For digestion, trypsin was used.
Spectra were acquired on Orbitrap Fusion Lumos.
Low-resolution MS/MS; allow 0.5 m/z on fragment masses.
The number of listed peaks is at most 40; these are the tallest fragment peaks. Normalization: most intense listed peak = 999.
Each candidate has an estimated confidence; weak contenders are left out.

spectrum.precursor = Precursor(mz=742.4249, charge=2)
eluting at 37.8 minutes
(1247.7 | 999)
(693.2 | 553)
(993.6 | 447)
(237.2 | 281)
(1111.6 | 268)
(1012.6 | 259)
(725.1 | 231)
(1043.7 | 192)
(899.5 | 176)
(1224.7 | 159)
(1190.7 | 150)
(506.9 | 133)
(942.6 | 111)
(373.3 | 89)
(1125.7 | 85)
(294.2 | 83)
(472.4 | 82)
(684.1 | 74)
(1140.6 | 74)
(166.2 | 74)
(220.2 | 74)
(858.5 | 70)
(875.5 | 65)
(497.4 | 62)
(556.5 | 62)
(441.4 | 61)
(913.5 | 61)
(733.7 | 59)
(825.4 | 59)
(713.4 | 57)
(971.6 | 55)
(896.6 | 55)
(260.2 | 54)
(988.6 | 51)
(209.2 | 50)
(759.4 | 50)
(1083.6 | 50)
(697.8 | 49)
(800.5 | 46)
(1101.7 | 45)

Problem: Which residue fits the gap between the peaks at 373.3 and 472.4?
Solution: Difference 99.1, in line with valine (V) (residue mass 99.1).

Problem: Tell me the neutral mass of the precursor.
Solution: From (m/z − 1.00728) × 2 we get 1482.835 Da.

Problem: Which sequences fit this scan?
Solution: VHGFTGNWLVLIK (99%)

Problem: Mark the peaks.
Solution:
209.2	a2+
220.2	b2-NH3+
237.2	b2+
260.2	y2+
294.2	b3+
373.3	y3+
441.4	b4+
472.4	y4+
506.9	b9++
556.5	b10++
684.1	y12-H2O++
693.2	y12++
713.4	b7+
733.7	parent-H2O++
899.5	b8+
942.6	y8+
1012.6	b9+
1043.7	y9+
1083.6	a10+
1111.6	b10+
1190.7	y10+
1224.7	b11+
1247.7	y11+

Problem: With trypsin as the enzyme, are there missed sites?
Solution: Missed cleavages: none.

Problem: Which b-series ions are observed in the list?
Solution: b2, b3, b4, b7, b8, b9, b10 and b11.

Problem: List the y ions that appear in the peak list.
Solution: y2, y3, y4, y8, y9, y10, y11 and y12.

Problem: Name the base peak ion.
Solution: The peak at m/z 1247.7 is the ion y11+, which here means the last 11 residues (GFTGNWLVLIK), charge 1+.